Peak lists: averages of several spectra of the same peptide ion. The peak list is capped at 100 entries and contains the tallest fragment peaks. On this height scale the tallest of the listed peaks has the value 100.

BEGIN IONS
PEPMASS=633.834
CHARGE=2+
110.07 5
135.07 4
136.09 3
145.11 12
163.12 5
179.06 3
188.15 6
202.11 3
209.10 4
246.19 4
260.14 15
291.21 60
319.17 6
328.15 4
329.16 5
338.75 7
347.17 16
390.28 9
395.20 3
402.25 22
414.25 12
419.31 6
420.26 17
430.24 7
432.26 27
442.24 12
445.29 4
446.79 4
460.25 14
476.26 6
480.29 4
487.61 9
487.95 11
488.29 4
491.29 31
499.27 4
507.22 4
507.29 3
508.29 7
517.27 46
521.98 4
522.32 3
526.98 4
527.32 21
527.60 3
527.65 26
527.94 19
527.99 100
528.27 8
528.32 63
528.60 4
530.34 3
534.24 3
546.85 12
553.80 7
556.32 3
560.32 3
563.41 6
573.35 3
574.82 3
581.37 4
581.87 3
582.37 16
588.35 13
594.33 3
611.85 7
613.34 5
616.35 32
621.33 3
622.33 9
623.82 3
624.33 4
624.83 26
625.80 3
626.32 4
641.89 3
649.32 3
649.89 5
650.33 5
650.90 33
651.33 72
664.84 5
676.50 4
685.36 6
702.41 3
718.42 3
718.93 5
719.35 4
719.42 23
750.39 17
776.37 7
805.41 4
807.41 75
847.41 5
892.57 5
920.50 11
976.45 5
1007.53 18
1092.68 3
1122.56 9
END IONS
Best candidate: (itraq4)-DSIGVC(cam)AEK(itraq4) - high
Modified residues: an iTRAQ 4-plex tag on the N-terminus, carbamidomethylation on C6 and an iTRAQ 4-plex tag on K9; Chemical formula: C47[13C]6H91N13[15N]2O18S; Theoretical neutral mass: 1265.6529 Da; Backbone bonds with an ion: 8 of 8
Assignments: {"145.11": "intact tag", "260.14": "b1", "291.21": "y1", "319.17": "a2", "329.16": "b2-H2O", "347.17": "b2", "395.20": "y6-H2O(2+)", "402.25": "y2-H2O", "420.26": "y2", "432.26": "a3", "442.24": "b3-H2O", "460.25": "b3", "491.29": "y3", "499.27": "b4-H2O", "517.27": "b4", "588.35": "a5", "616.35": "b5", "624.83": "precursor-H2O(2+)", "651.33": "y4", "750.39": "y5", "776.37": "b6", "807.41": "y6", "847.41": "b7", "920.50": "y7", "976.45": "b8", "1007.53": "y8"}

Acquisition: The biological material was derived from Plasmodium falciparum. Fragmentation = HCD.